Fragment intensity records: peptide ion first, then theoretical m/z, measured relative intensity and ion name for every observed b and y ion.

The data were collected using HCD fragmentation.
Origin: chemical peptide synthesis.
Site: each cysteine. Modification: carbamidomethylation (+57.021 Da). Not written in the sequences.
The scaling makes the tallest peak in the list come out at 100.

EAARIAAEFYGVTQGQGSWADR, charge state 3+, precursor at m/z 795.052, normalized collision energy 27
175.119	16	y(1)
272.124	4	b(3)
290.146	10	y(2)
361.183	15	y(3)
406.717	4	b(8)^2
480.251	16	b(9)^2
502.731	5	y(9)^2
547.262	15	y(4)
553.255	18	y(10)^2
561.783	7	b(10)^2
590.293	25	b(11)^2
612.346	9	b(6)
634.294	11	y(5)
639.828	6	b(12)^2
683.383	7	b(7)
690.351	20	b(13)^2
691.316	48	y(6)
712.831	5	y(13)^2
754.381	5	b(14)^2
782.891	13	b(15)^2
812.426	27	b(8)
819.374	18	y(7)
875.431	6	b(17)^2
876.396	100	y(8)
959.495	40	b(9)
1004.454	31	y(9)
1105.502	53	y(10)
1122.558	24	b(10)
1179.579	49	b(11)
1261.592	14	y(12)
1278.648	27	b(12)
1379.695	6	b(13)

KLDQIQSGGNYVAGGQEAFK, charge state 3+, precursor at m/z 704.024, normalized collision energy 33
147.113	11	y(1)
183.113	1	y(3)^2
242.186	1	b(2)
243.140	3	b(4)^2
294.181	9	y(2)
357.213	4	b(3)
365.218	14	y(3)
404.203	3	y(8)^2
485.272	6	b(4)
494.261	7	y(4)
521.270	2	b(10)^2
592.291	1	y(11)^2
598.356	13	b(5)
602.801	21	b(11)^2
622.320	3	y(5)
679.341	12	y(6)
726.414	12	b(6)
736.362	50	y(7)
807.400	100	y(8)
813.446	5	b(7)
870.468	2	b(8)
906.468	23	y(9)
927.489	7	b(9)
1041.532	31	b(10)
1204.596	14	b(11)

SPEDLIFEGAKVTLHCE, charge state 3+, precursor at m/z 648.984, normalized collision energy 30
148.060	35	y(1)
185.092	78	b(2)
308.091	100	y(2)
314.135	28	b(3)
429.162	42	b(4)
443.726	17	y(7)^2
445.150	44	y(3)
479.245	5	y(8)^2
507.755	29	y(9)^2
542.246	34	b(5)
558.234	7	y(4)
572.277	36	y(10)^2
645.811	90	y(11)^2
655.330	16	b(6)
659.282	30	y(5)
702.353	68	y(12)^2
758.350	36	y(6)
758.895	36	y(13)^2
816.409	90	y(14)^2
880.930	92	y(15)^2
886.445	16	y(7)
929.456	12	y(16)^2
957.482	8	y(8)
1014.504	40	y(9)
1143.546	20	y(10)
1290.615	30	y(11)

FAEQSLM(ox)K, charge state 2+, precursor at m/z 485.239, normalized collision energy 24
147.113	18	y(1)
219.113	74	b(2)
294.148	11	y(2)
348.155	15	b(3)
376.186	11	y(6)^2
407.232	6	y(3)
411.705	8	y(7)^2
494.264	25	y(4)
563.246	2	b(5)
622.323	31	y(5)
751.365	100	y(6)
822.403	44	y(7)

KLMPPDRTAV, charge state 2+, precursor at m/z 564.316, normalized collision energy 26
118.086	1	y(1)
242.186	9	b(2)
373.227	32	b(3)
378.206	14	y(7)^2
443.726	9	y(8)^2
446.272	3	y(4)
470.280	2	b(4)
505.776	4	b(9)^2
561.299	1	y(5)
658.352	9	y(6)
682.359	2	b(6)
755.405	100	y(7)
886.445	44	y(8)
999.529	26	y(9)

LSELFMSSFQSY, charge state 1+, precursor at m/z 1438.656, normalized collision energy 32
182.081	10	y(1)
201.123	14	b(2)
269.113	3	y(2)
330.166	100	b(3)
397.172	8	y(3)
443.250	34	b(4)
544.240	2	y(4)
590.318	13	b(5)
721.359	10	b(6)
808.391	2	b(7)
895.423	3	b(8)

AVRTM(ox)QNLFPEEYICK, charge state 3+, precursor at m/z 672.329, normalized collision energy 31
147.113	12	y(1)
171.113	4	b(2)
288.152	2	b(5)^2
307.143	30	y(2)
327.214	5	b(3)
352.181	4	b(6)^2
409.203	34	b(7)^2
420.228	14	y(3)
428.262	1	b(4)
465.745	38	b(8)^2
469.718	42	y(7)^2
539.279	1	b(9)^2
543.252	4	y(8)^2
575.297	9	b(5)
583.291	16	y(4)
703.356	9	b(6)
712.333	16	y(5)
817.398	41	b(7)
841.376	17	y(6)
930.483	39	b(8)
938.429	100	y(7)
1077.551	14	b(9)
1085.497	14	y(8)

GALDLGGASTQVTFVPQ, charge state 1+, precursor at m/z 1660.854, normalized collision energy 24
244.129	1	y(2)
591.314	1	y(5)
655.341	1	b(8)
742.373	1	b(9)
818.441	1	y(7)
843.421	1	b(10)
919.488	1	y(8)
971.479	4	b(11)
1006.520	1	y(9)
1070.548	13	b(12)
1134.579	1	y(11)
1171.595	6	b(13)
1191.600	1	y(12)
1318.664	15	b(14)
1417.732	100	b(15)
1514.785	1	b(16)